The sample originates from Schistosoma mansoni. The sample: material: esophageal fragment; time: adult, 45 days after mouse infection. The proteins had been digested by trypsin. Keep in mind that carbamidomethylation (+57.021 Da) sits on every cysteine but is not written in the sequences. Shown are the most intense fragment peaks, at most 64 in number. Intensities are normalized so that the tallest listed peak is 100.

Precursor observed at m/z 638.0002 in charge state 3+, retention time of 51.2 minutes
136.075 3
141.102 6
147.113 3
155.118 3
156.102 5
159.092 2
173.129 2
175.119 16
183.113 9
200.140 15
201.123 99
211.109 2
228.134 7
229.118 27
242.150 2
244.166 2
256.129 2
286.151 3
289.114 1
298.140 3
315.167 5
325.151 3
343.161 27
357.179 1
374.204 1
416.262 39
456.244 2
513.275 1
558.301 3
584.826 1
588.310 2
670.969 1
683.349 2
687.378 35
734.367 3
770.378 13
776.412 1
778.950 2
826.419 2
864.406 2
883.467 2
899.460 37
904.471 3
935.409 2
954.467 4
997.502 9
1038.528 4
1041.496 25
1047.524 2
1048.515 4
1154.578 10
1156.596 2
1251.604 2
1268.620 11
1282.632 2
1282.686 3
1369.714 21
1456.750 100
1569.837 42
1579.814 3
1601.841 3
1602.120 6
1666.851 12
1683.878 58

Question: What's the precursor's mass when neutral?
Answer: In daltons, 1910.979, from (m/z − 1.00728) × 3.

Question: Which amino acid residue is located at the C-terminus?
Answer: R, that is, arginine.

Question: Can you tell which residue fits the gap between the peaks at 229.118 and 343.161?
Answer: A residue mass of 114.043, that of asparagine (N), matches the observed gap of 114.043.

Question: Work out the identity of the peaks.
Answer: 175.119 y1 | 416.262 y3 | 588.310 y5 | 687.378 y6 | 899.460 y8 | 584.826 y10^2 | 1282.686 y11 | 1369.714 y12 | 1456.750 y13 | 1569.837 y14 | 1683.878 y15 | 229.118 b2 | 343.161 b3 | 456.244 b4 | 286.151 y2-NH3 | 513.275 y4-H2O | 1038.528 y9-NH3 | 776.412 y14-H2O^2 | 1666.851 y15-NH3 | 211.109 b2-H2O | 325.151 b3-H2O | 201.123 a2 | 315.167 a3 | 200.140 internal-LN-CO | 228.134 internal-LN | 242.150 internal-LQ | 289.114 internal-SSN | 357.179 internal-DLQ

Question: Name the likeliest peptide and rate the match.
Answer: DLNISSNIRPDVGDLQR
Probability correct: 99%

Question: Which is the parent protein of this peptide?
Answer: Putative cytosolic purine 5-nucleotidase (A0A3Q0KP95), residues 392 to 408.

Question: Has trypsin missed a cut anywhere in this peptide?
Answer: None were missed.

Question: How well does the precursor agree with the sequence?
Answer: -1.2 ppm, based on a calculated m/z of 638.0009.

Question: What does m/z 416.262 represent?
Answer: The peak at m/z 416.262 comes from y3, that is, the last 3 residues (LQR), charge 1+.